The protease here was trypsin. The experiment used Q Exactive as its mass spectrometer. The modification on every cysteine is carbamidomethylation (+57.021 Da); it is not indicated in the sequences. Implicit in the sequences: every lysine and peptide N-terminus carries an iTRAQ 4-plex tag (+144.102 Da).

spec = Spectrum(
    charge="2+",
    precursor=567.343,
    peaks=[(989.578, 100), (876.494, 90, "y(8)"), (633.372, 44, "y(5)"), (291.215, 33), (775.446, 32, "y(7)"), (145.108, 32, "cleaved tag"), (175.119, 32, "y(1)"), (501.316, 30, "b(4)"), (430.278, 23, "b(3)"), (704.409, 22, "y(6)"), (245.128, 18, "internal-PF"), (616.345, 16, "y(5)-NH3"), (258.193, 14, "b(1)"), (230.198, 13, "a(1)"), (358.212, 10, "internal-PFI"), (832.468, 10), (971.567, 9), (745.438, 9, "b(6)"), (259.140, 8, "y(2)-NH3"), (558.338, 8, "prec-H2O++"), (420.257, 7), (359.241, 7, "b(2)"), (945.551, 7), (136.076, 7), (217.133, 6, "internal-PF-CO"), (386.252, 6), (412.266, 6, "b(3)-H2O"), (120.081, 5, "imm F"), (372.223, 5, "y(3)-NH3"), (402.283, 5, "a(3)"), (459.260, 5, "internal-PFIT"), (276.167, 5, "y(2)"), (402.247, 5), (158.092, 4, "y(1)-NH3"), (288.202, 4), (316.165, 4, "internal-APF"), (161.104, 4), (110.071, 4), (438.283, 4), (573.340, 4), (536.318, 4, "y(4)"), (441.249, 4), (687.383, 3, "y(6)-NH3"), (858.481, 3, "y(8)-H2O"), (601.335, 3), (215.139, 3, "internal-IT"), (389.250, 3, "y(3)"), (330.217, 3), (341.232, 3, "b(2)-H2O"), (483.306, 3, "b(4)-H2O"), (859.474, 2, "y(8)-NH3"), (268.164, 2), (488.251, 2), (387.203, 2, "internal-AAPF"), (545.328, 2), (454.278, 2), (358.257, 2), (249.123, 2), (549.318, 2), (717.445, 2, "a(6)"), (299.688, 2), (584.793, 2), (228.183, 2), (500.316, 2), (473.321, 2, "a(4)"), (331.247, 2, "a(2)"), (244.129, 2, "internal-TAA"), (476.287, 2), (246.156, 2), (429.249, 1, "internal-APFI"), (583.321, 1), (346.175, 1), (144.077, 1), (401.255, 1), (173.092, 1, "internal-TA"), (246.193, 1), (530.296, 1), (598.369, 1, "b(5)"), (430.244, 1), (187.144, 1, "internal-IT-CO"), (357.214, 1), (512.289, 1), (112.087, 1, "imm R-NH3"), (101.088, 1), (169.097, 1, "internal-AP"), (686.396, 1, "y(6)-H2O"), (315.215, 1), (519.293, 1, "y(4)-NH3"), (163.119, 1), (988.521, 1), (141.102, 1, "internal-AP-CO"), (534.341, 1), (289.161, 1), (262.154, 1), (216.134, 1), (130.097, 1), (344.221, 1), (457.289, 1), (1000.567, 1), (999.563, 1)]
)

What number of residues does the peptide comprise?
Residues: 9.

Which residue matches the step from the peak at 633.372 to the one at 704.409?
Subtraction gives 71.037, which matches the residue mass of alanine (A) (71.037).

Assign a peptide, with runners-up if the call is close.
  LTAAPFITR | 0.99

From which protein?
Prostacyclin synthase (Ptgis, O35074), residues 352 to 360.

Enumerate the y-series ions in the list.
y1, y2, y3, y4, y5, y6, y7 and y8.

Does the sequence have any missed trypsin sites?
Zero.

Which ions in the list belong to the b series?
b1, b2, b3, b4, b5 and b6.